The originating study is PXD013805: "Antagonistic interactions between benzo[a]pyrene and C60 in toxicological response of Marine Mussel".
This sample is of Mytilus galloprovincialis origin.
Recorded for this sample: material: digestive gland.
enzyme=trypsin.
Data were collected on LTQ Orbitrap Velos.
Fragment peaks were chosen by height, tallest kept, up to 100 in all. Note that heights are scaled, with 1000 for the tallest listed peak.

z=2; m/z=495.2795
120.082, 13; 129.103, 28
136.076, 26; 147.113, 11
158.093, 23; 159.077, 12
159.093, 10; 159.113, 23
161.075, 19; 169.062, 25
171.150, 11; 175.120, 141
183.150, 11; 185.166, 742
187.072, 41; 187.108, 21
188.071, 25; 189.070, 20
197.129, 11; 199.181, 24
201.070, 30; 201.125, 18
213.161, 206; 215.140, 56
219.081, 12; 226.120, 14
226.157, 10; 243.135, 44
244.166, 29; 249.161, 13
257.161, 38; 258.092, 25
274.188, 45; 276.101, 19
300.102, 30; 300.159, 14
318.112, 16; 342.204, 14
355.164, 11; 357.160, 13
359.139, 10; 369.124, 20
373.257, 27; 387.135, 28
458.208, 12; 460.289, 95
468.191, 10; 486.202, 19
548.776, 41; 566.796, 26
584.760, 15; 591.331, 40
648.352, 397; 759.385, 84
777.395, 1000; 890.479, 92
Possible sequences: {"VIEGMSVVR": "99%"}
Elemental formula: C42H76N12O13S
Precursor error: +7.0 ppm
Cleavages seen: 8 of 8
Protein match: Peptidyl-prolyl cis-trans isomerase (MGAL_10B022338, A0A8B6C6Z2)
Protein positions: 160-168
Measured neutral mass: 988.544 Da
Matched peaks:
158.09,y1-NH3
159.08,int EG-CO
159.11,int SV-CO
161.08,int GM-CO
169.06,int EG-H2O
175.12,y1
185.17,a2
187.07,int EG
187.11,int SV
189.07,int GM
201.07,int MS-H2O
213.16,b2
215.14,int IE-CO
219.08,int MS
243.14,int IE
257.16,y2-NH3
258.09,int GMS-H2O
274.19,y2
276.10,int GMS
300.10,int EGM-H2O
300.16,int IEG
318.11,int EGM
342.20,b3
373.26,y3
460.29,y4
591.33,y5
648.35,y6
759.39,y7-H2O
777.40,y7
890.48,y8